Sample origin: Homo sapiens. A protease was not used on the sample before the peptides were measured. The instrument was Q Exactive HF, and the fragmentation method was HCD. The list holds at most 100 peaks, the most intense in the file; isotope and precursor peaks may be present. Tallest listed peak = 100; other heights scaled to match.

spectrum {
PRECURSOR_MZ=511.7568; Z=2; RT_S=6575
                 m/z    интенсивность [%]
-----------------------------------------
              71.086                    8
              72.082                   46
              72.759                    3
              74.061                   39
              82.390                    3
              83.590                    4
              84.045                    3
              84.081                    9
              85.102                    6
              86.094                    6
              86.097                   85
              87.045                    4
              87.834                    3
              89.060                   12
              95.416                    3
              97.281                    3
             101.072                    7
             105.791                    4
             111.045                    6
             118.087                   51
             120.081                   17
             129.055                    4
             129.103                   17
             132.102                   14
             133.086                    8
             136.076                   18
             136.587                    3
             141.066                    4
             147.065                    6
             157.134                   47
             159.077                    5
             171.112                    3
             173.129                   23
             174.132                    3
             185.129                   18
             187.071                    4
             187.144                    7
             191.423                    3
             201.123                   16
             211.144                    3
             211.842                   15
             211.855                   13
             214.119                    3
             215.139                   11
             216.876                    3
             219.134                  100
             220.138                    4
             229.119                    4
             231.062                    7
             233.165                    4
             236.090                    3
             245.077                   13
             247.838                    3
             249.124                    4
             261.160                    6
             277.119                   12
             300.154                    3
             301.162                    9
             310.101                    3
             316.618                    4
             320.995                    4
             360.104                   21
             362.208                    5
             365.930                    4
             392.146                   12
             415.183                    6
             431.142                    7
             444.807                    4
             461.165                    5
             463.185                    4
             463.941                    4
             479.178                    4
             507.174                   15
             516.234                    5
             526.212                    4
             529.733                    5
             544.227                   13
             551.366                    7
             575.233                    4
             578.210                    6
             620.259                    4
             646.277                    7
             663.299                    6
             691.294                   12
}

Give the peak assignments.
118.09,y1
219.13,y2
185.13,b2
300.15,b3
415.18,b4
544.23,b5
691.29,b6
201.12,y2-H2O
526.21,b5-H2O
157.13,a2
516.23,a5
663.30,a6
187.14,internal IT-CO
215.14,internal IT
229.12,internal LD
231.06,internal DD
233.17,internal FI-CO
245.08,internal DE
249.12,internal EF-CO
261.16,internal FI
277.12,internal EF
360.10,internal DDE
362.21,internal FIT
392.15,internal DEF
507.17,internal DDEF
72.08,Imm-V
74.06,Imm-T
84.05,Imm-E-H2O
86.10,Imm-L/I
120.08,Imm-F
220.14,y2 isotope

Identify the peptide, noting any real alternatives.
ALDDEFITV (99%)

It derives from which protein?
Transforming growth factor-beta receptor-associated protein 1 (TGFBRAP1, Q8WUH2), residues 262 to 270.

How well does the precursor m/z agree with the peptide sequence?
A theoretical m/z of 511.7557 puts the error at +2.2 ppm.

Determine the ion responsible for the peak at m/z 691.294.
m/z 691.294 is identified as b6, representing the first 6 residues (ALDDEF), charge 1+.